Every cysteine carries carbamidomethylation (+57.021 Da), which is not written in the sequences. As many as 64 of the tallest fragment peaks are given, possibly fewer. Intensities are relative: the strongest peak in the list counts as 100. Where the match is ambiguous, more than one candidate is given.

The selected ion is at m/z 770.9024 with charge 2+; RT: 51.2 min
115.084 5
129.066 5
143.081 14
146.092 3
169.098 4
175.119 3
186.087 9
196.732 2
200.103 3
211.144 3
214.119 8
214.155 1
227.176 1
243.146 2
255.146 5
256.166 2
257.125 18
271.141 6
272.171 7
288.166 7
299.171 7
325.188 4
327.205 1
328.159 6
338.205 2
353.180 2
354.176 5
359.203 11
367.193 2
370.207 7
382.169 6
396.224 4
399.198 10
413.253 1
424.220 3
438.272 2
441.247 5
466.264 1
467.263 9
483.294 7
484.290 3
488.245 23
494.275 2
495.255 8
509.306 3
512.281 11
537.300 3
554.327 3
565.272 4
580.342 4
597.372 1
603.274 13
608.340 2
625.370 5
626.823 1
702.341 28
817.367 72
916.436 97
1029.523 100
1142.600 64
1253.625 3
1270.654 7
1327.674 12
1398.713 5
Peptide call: AAAGQLLVDVDESPR
Match probability: 99%
Intensity explained: 87% | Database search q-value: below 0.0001 | Protein: Vacuolar protein sorting-associated protein (SMACR_09548, A0A8S8ZY54) | Position in protein: 2244-2258 | Observed mass: 1539.790 Da | Order not shown by the fragments: none
Assignments:
* 175.12 = y1
* 272.17 = y2
* 359.20 = y3
* 488.25 = y4
* 603.27 = y5
* 702.34 = y6
* 817.37 = y7
* 916.44 = y8
* 1029.52 = y9
* 1142.60 = y10
* 1270.65 = y11
* 1327.67 = y12
* 1398.71 = y13
* 143.08 = b2
* 214.12 = b3
* 271.14 = b4
* 399.20 = b5
* 512.28 = b6
* 625.37 = b7
* 255.15 = y2-NH3
* 1253.63 = y11-NH3
* 626.82 = y11-H2O^2+
* 382.17 = b5-NH3
* 494.28 = b6-H2O
* 495.26 = b6-NH3
* 608.34 = b7-NH3
* 115.08 = a2
* 243.15 = a4
* 484.29 = a6
* 597.37 = a7
* 129.07 = int(AG)
* 186.09 = int(GQ)
* 200.10 = int(AAG)
* 227.18 = int(LL)
* 257.13 = int(AGQ)
* 299.17 = int(GQL)
* 328.16 = int(AAGQ)
* 370.21 = int(AGQL)

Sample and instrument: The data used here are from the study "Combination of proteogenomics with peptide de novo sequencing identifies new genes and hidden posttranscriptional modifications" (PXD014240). Sample organism: Sordaria macrospora. Experimental condition: strain: R19027 (wild type); genotype: wild type; genome: PRJNA391581; material: mycelium; time: 7 days; medium: BMM liquid medium; method: trypsin digestion, pH 8. Proteins were digested with trypsin.